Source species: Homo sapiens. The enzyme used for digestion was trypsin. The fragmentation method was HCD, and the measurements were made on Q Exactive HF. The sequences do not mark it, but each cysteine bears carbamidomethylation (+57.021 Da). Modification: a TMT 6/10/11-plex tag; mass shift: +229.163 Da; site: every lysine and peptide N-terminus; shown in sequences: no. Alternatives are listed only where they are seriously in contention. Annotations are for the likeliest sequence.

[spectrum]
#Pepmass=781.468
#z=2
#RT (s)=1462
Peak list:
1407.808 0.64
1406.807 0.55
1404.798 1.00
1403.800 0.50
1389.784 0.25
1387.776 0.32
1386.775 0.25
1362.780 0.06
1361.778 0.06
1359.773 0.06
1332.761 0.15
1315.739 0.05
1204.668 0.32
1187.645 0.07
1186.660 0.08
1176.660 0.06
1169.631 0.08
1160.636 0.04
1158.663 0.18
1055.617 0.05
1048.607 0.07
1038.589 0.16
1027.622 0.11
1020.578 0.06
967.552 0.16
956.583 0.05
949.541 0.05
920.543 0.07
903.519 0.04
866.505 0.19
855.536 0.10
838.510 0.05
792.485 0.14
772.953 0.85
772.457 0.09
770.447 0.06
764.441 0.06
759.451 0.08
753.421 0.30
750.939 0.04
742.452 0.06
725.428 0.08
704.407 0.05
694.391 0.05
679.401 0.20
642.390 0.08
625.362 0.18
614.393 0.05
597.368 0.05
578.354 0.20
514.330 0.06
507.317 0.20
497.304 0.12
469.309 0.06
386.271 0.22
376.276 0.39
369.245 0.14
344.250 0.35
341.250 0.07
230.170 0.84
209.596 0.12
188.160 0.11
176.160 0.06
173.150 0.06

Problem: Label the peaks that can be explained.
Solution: [(376.276, "y1"), (507.317, "y2"), (578.354, "y3"), (679.401, "y4"), (792.485, "y5"), (920.543, "y6"), (1048.607, "y7"), (1176.660, "y8"), (386.271, "b1"), (514.330, "b2"), (642.390, "b3"), (770.447, "b4"), (1055.617, "b7"), (1186.660, "b8"), (903.519, "y6-NH3"), (497.304, "b2-NH3"), (625.362, "b3-NH3"), (753.421, "b4-NH3"), (866.505, "b5-NH3"), (967.552, "b6-NH3"), (1038.589, "b7-NH3"), (1169.631, "b8-NH3"), (614.393, "a3"), (742.452, "a4"), (1027.622, "a7"), (1158.663, "a8"), (772.457, "precursor-H2O(2+)"), (772.953, "precursor-NH3(2+)"), (230.170, "cleaved tag")]

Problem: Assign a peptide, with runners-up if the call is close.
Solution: RQQQLTAMK (confidence 0.99)

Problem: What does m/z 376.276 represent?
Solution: The identity of the m/z 376.276 peak is y1: the last residue (K), charge 1+.